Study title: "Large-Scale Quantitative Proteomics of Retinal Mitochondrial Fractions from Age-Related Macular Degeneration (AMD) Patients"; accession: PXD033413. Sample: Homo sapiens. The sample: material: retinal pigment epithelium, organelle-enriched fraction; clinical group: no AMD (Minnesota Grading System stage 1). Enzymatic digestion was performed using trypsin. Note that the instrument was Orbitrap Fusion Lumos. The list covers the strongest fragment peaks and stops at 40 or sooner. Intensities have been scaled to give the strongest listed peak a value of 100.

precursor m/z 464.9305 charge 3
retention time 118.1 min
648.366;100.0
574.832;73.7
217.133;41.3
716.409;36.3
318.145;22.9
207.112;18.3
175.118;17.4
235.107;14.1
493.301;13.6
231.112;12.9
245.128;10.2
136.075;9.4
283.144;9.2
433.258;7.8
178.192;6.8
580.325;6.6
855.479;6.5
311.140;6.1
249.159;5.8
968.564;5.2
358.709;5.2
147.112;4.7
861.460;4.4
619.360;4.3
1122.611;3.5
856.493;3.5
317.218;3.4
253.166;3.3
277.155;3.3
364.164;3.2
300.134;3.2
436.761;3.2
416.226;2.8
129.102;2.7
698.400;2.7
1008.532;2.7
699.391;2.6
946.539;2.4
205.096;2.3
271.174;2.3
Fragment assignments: y10++ at 648.366; y9++ at 574.832; a2+ at 217.133; y6+ at 716.409; int(SF-CO) at 207.112; y1+ at 175.118; int(SF) at 235.107; y8++ at 493.301; b2+ at 245.128; imm Y at 136.075; int(FY-CO) at 283.144; int(YLR) at 433.258; int(FYLR) at 580.325; y7-NH3+ at 855.479; int(FY) at 311.140; int(YL-CO) at 249.159; y8-NH3+ at 968.564; y6++ at 358.709; y5+ at 619.360; int(YL) at 277.155; y7++ at 436.761; y6-H2O+ at 698.400; y2-NH3+ at 271.174
Peptide call: PFYLRPPSFLR
Assignment confidence: 0.99
Could also be: none in contention
Monoisotopic mass: 1391.7714 Da
Explained intensity: 82%
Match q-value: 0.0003
From protein: Alpha-crystallin B chain (CRYAB, P02511)
Protein positions: 46-56
Organism: Homo sapiens
Precursor neutral mass: 1391.770 Da
Stretches of unproven order: P7-L10